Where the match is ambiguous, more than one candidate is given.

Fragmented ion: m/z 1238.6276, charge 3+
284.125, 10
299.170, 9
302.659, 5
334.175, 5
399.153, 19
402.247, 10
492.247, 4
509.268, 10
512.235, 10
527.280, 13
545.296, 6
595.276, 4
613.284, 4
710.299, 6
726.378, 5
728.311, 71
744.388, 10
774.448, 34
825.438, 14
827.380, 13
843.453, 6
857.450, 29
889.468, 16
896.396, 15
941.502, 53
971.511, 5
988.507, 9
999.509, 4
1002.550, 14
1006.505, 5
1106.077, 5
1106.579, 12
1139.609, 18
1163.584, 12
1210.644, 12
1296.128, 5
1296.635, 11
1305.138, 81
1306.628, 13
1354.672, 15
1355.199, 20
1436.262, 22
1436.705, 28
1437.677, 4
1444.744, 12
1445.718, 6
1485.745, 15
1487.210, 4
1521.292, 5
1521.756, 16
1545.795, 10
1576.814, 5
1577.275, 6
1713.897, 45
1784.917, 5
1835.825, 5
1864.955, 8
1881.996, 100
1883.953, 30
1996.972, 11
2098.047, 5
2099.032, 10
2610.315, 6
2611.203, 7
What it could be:
- GSITSVQAVYVPADDLTDPAPATSFAHLDATTVLNR	99%
Mods: none | Formula: C163H257N43O56 | Calculated monoisotopic mass: 3712.8584 Da | Mass error: +0.7 ppm | Intensity explained: 68% | Measured neutral mass: 3712.861 Da | Order not shown by the fragments: G1-V6, P12-D14, L16-T17, S24-F25, A30-V33, L34-R36
Annotated peaks:
284.125, 10 (int. PAD)
299.170, 9 (int. VQA)
302.659, 5 (?)
334.175, 5 (int. AVY)
399.153, 19 (int. PADD)
402.247, 10 (y(3)+)
492.247, 4 (?)
509.268, 10 (?)
512.235, 10 (int. PADDL)
527.280, 13 (b(6)-H2O+)
545.296, 6 (b(6)+)
595.276, 4 (?)
613.284, 4 (int. PADDLT)
710.299, 6 (?)
726.378, 5 (b(8)-H2O+)
728.311, 71 (?)
744.388, 10 (b(8)+)
774.448, 34 (y(7)+)
825.438, 14 (b(9)-H2O+)
827.380, 13 (?)
843.453, 6 (b(9)+)
857.450, 29 (y(16)++)
889.468, 16 (y(8)+)
896.396, 15 (?)
941.502, 53 (y(18)++)
971.511, 5 (?)
988.507, 9 (b(10)-H2O+)
999.509, 4 (?)
1002.550, 14 (y(9)+)
1006.505, 5 (b(10)+)
1106.077, 5 (y(21)++)
1106.579, 12 (y(21)++ 13C)
1139.609, 18 (y(10)+)
1163.584, 12 (y(22)++)
1210.644, 12 (y(11)+)
1296.128, 5 (y(25)-H2O++)
1296.635, 11 (y(25)-NH3++)
1305.138, 81 (y(25)++)
1306.628, 13 (?)
1354.672, 15 (y(26)++)
1355.199, 20 (?)
1436.262, 22 (?)
1436.705, 28 (?)
1437.677, 4 (?)
1444.744, 12 (y(13)+)
1445.718, 6 (?)
1485.745, 15 (y(28)++)
1487.210, 4 (?)
1521.292, 5 (y(29)++)
1521.756, 16 (?)
1545.795, 10 (y(14)+)
1576.814, 5 (?)
1577.275, 6 (?)
1713.897, 45 (y(16)+)
1784.917, 5 (y(17)+)
1835.825, 5 (?)
1864.955, 8 (y(18)-NH3+)
1881.996, 100 (y(18)+)
1883.953, 30 (?)
1996.972, 11 (y(19)+)
2098.047, 5 (b(21)+)
2099.032, 10 (?)
2610.315, 6 (?)
2611.203, 7 (?)

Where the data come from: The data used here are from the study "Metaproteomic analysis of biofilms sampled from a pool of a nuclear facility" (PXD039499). Experimental condition: organism: biofilm bacterial community (Sphingomonas, Caulobacter, Acidovorax); material: biofilm scraped from pool wall; setting: storage pool for radioactive materials in a nuclear facility. The digesting enzyme was trypsin. Data were collected on Q Exactive HF.